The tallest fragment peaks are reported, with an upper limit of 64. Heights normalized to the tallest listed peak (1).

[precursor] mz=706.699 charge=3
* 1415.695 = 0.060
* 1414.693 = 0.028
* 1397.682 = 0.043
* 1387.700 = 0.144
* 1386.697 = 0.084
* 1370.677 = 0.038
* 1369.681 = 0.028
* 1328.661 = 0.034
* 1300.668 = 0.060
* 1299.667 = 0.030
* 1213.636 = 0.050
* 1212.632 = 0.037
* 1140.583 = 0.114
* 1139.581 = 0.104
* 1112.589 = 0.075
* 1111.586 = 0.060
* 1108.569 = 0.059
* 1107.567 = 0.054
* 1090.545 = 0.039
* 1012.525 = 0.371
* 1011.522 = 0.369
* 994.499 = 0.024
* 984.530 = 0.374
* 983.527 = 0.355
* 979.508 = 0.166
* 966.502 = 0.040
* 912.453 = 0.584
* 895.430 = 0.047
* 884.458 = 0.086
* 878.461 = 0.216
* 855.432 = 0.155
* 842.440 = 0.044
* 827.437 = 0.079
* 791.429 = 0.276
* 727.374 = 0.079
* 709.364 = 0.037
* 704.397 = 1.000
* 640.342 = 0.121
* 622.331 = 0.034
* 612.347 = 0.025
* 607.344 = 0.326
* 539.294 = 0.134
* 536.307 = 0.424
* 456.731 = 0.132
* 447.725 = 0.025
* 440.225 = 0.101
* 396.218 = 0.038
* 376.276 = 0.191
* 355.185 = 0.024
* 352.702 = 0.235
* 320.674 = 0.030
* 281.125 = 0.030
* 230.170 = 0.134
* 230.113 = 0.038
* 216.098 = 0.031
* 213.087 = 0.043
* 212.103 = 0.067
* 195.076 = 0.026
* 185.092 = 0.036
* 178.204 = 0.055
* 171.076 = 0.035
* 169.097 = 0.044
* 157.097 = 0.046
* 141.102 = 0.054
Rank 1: RGPEVTSQGVQTSSPAC(+57.02)K(+229.16)
Confidence in the match: confident
Formula: C84[13C]4H149N26[15N]O31S; Share of listed intensity explained: 90%; Bonds covered: 14 of 17; Neutral mass: 2117.075 Da; Residues the ladder does not order: R1-E4
Peak labels:
y(4): 704.397
b(9): 912.453
y(2): 536.307
a(10) 13C: 984.530
b(10) 13C: 1012.525
b(10): 1011.522
a(10): 983.527
y(3): 607.344
y(5): 791.429
y(4)^2: 352.702
y(6): 878.461
y(1): 376.276
y(7): 979.508
b(8): 855.432
tag ion: 230.170
b(5): 539.294
b(9)^2: 456.731
b(6): 640.342
b(11) 13C: 1140.583
b(11): 1139.581
b(4): 440.225
a(9): 884.458
a(14): 1386.697
b(7): 727.374
a(8): 827.437
a(11) 13C: 1112.589
b(4)-17^2: 212.103
a(11): 1111.586
y(8) 13C: 1108.569
y(8): 1107.567
internal-PA-28: 141.102
b(9)-17: 895.430
internal-GV: 157.097
internal-PA: 169.097
y(8)-17: 1090.545
internal-QT: 230.113
y(5)^2: 396.218
b(7)-18: 709.364
internal-SP: 185.092
b(6)-18: 622.331
internal-SQ: 216.098
b(6)^2: 320.674
b(14): 1414.693
b(9)-18^2: 447.725
a(6): 612.347
b(7)-18^2: 355.185
b(10)-17: 994.499

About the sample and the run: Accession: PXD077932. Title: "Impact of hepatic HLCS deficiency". organism=Mus musculus. Recorded for this sample: run type: fraction series; material: liver; genotype: Hlcs floxed; time: 24 h fasted; tmt mix: eGFP-injected control and iCre-injected Hlcs liver knockout; fraction: 8. Protein digestion was performed with trypsin. The fragmentation method was HCD, and the measurements were made on Orbitrap Fusion Lumos.